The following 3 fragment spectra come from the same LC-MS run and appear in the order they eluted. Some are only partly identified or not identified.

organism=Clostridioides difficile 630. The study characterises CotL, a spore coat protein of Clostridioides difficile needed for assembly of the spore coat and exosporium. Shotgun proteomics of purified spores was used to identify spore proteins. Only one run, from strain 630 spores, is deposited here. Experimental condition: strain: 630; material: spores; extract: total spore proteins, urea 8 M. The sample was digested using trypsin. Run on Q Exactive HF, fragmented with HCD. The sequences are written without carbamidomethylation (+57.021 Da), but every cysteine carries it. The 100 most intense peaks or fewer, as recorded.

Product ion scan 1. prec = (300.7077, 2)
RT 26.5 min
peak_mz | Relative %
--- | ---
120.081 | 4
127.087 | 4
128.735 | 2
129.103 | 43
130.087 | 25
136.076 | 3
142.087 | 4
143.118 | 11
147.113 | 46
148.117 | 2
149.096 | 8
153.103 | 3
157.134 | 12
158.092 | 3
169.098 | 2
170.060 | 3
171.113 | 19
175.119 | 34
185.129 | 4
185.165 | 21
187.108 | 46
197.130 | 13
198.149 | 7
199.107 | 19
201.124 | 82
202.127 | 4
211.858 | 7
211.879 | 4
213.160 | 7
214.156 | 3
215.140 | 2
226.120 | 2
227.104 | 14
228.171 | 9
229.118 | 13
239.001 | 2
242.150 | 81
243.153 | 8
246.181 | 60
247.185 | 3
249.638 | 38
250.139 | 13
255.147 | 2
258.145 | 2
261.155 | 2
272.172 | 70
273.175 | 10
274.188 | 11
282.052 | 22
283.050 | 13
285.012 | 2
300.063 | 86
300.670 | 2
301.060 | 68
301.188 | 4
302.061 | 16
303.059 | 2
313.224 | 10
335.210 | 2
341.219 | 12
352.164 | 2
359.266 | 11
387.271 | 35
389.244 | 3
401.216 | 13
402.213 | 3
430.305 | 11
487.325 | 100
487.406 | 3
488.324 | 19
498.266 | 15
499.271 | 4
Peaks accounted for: none
Proposed peptide: unknown
Neutral mass: 599.401 Da

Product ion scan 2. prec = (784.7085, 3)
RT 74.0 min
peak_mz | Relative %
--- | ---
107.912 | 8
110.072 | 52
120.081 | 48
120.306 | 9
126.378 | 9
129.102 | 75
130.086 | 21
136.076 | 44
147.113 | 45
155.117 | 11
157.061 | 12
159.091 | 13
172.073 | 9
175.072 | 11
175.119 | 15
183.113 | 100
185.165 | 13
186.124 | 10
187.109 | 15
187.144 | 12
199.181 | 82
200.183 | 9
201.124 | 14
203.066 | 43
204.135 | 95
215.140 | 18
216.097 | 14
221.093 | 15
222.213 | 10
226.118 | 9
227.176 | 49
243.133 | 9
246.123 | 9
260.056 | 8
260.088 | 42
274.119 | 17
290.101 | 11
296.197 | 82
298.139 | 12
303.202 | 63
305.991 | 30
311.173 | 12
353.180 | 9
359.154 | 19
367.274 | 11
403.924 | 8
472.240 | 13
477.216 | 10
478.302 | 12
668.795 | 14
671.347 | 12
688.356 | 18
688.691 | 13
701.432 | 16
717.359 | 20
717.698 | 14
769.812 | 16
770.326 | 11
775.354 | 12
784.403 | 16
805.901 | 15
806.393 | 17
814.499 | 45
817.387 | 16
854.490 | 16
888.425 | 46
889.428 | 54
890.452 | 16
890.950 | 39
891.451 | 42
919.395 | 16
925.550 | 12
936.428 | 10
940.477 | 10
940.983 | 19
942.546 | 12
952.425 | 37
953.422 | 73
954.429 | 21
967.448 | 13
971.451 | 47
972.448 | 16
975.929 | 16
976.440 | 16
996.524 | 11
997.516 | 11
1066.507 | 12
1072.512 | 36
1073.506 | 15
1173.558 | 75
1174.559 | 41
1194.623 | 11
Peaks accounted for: 147.113 = y1; 204.135 = y2; 303.202 = y3; 701.432 = y7; 814.499 = y8; 942.546 = y9; 890.452 = y16²⁺; 717.359 = y20³⁺; 203.066 = b2; 290.101 = b3; 769.812 = b14²⁺; 919.395 = b17²⁺; 975.929 = b18²⁺; 129.102 = y1-H2O; 130.086 = y1-NH3; 186.124 = y2-H2O; 187.109 = y2-NH3; 925.550 = y9-NH3; 1066.507 = b20-NH3²⁺; 175.072 = a2; 110.072 = immonium H; 120.081 = immonium F; 717.698 = y20³⁺+i
Proposed peptide: SDSPDATHSPMFHQIEGLVVGK (0.90)
Modified residues: none
Calculated mass: 2351.1216 Da
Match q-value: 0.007
Neutral mass: 2351.104 Da

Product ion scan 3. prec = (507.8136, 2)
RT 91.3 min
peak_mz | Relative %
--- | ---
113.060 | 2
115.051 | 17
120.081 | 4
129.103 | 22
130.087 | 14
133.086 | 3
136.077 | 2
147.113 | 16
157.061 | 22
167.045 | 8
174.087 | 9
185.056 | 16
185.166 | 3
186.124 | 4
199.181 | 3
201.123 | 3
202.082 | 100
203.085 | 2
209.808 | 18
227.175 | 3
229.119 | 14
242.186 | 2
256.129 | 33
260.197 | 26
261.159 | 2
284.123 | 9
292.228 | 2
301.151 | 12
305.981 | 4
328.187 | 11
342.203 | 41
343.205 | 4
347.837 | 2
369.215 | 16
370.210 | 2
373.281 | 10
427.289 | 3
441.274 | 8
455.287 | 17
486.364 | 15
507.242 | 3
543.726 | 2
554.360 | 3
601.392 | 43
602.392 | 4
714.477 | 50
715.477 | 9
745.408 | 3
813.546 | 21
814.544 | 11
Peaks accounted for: 147.113 = y1; 260.197 = y2; 373.281 = y3; 486.364 = y4; 601.392 = y5; 714.477 = y6; 813.546 = y7; 202.082 = b2; 301.151 = b3; 129.103 = y1-H2O; 130.087 = y1-NH3; 242.186 = y2-H2O; 185.056 = b2-NH3; 284.123 = b3-NH3; 174.087 = a2; 199.181 = LL-CO internal; 201.123 = LD-CO internal; 227.175 = LL internal; 229.119 = LD internal; 328.187 = VLD internal; 342.203 = LDL internal; 441.274 = VLDL internal; 455.287 = LDLL internal; 203.085 = b2+i; 343.205 = LDL internal+i; 602.392 = y5+i; 715.477 = y6+i; 814.544 = y7+i
Proposed peptide: SNVLDLLLK (0.50); alternatively SNVLDLILK (0.50)
Mass alone cannot separate the I and L versions.
Neutral mass: 1013.613 Da